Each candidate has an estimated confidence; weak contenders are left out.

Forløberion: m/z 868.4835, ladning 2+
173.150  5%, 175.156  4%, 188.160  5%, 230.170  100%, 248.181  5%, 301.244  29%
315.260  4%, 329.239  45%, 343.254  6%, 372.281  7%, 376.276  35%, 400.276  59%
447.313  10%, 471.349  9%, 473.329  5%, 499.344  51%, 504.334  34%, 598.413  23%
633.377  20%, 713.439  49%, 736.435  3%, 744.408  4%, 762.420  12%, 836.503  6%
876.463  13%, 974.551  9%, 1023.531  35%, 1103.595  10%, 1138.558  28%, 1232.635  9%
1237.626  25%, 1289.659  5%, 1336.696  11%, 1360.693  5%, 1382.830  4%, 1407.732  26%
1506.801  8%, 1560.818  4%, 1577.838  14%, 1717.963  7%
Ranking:
- [TMT6plex]-VAVVDFNEEGAK[TMT6plex]	confident, 99%
Error: -1.9 ppm | Bond coverage: 11 of 11 | Protein: Diacetyl reductase [(S)-acetoin forming] (butA, P66775) | Position in protein: 31-42 | Species: Staphylococcus aureus
Identified fragments: cleaved tag = 230.170, a1 = 301.244, b1 = 329.239, a2 = 372.281, y1 = 376.276, b2 = 400.276, y2 = 447.313, a3 = 471.349, b3 = 499.344, y3 = 504.334, b4 = 598.413, y4 = 633.377, b5 = 713.439, y5-H2O = 744.408, y5 = 762.420, y6 = 876.463, b7 = 974.551, y7 = 1023.531, b8 = 1103.595, y8 = 1138.558, b9 = 1232.635, y9 = 1237.626, b10 = 1289.659, y10 = 1336.696, b11 = 1360.693, y11 = 1407.732

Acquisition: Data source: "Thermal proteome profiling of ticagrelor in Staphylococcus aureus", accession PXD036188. In terms of species, the sample is from Staphylococcus aureus. Cells or lysate treated with ticagrelor doses, heated across a temperature range; soluble protein collected, processed by modified SP3, trypsin-digested, TMT-labelled, analysed by shotgun LC-MS/MS on a Q Exactive Orbitrap. Sample details: tmt mix: ticagrelor doses and temperatures (2D thermal proteome profiling). Protease used: trypsin. The measurements were made on Q Exactive.